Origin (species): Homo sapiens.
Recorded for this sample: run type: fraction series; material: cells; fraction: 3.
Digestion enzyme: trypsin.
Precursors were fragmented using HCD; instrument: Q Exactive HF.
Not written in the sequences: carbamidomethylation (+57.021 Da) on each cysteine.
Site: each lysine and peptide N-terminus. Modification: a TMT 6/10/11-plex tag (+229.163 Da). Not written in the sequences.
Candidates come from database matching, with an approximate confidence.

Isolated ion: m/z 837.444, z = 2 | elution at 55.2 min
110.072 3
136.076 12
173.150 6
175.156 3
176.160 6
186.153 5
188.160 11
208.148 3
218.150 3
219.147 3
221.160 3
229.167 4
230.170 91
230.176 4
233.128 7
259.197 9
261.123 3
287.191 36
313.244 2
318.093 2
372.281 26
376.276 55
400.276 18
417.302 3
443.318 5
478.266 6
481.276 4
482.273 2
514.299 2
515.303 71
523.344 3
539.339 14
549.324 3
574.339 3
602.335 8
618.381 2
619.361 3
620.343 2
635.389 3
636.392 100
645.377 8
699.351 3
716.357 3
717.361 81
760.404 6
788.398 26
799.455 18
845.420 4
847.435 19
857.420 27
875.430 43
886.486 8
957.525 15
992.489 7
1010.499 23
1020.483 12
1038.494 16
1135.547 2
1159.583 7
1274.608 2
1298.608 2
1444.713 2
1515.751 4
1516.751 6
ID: GIDSDASYPYK
Posterior probability: 0.99
Modifications: only the fixed ones | Elemental formula: C70[13C]8H118N14[15N]2O24 | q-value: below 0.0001 | From protein: Cathepsin S (CTSS, P25774) | Position in protein: 197-207 | Organism: Homo sapiens | Observed mass: 1672.873 Da | Order taken from the database: none
Fragment assignments: 136.076 [imm Y]; 230.170 [cleaved tag]; 233.128 [YP-CO internal]; 259.197 [a1]; 261.123 [YP internal]; 287.191 [b1]; 318.093 [DSD internal]; 372.281 [a2]; 376.276 [y1]; 400.276 [b2]; 515.303 [b3]; 539.339 [y2]; 574.339 [a4]; 602.335 [b4]; 618.381 [y3-H2O]; 619.361 [y3-NH3]; 636.392 [y3]; 699.351 [b5-H2O]; 717.361 [b5]; 760.404 [a6]; 788.398 [b6]; 799.455 [y4]; 847.435 [a7]; 857.420 [b7-H2O]; 875.430 [b7]; 886.486 [y5]; 957.525 [y6]; 1010.499 [a8]; 1020.483 [b8-H2O]; 1038.494 [b8]; 1135.547 [b9]; 1159.583 [y8]; 1274.608 [y9]; 1298.608 [b10]